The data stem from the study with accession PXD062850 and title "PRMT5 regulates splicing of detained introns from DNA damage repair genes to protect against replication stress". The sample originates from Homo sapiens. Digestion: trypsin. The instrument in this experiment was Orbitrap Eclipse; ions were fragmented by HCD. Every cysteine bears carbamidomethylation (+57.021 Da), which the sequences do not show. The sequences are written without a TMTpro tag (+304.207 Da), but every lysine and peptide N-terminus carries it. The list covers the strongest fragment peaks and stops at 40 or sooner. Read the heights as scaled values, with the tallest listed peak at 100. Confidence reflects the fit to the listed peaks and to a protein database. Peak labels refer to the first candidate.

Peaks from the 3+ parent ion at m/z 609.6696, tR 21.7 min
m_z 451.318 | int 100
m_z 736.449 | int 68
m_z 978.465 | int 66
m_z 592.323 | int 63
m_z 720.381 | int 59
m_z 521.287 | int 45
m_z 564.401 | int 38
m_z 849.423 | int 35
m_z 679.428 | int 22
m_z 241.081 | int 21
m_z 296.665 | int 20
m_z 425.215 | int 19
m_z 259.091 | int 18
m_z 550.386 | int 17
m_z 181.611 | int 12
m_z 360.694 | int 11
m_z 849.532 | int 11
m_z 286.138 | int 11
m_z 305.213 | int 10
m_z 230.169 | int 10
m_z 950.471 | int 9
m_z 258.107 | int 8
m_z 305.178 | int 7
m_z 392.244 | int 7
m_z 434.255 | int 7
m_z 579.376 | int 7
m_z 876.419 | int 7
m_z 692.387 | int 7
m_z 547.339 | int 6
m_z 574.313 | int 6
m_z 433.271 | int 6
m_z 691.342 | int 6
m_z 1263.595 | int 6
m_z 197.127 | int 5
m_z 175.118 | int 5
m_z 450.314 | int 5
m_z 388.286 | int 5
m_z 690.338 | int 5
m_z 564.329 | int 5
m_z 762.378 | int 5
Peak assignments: [(451.32, "y1"), (564.40, "y2"), (679.43, "y3"), (736.45, "y4"), (849.53, "y5"), (392.24, "b1"), (521.29, "b2"), (592.32, "b3"), (720.38, "b4"), (849.42, "b5"), (978.47, "b6"), (1263.60, "b9"), (574.31, "b3-H2O"), (564.33, "a3"), (692.39, "a4"), (950.47, "a6"), (241.08, "int EE-H2O"), (258.11, "int QE"), (259.09, "int EE"), (286.14, "int IGD"), (305.21, "whole tag")]
Possible identities:
#1 SEAQEEIGDLK | 0.99
Mods: only the fixed ones
Chemical formula: C66[13C]14H133N15[15N]4O28
Mass error: -2.7 ppm
Source protein: Cytospin-A (SPECC1L, Q69YQ0)
Organism: Homo sapiens
Precursor neutral mass: 1825.987 Da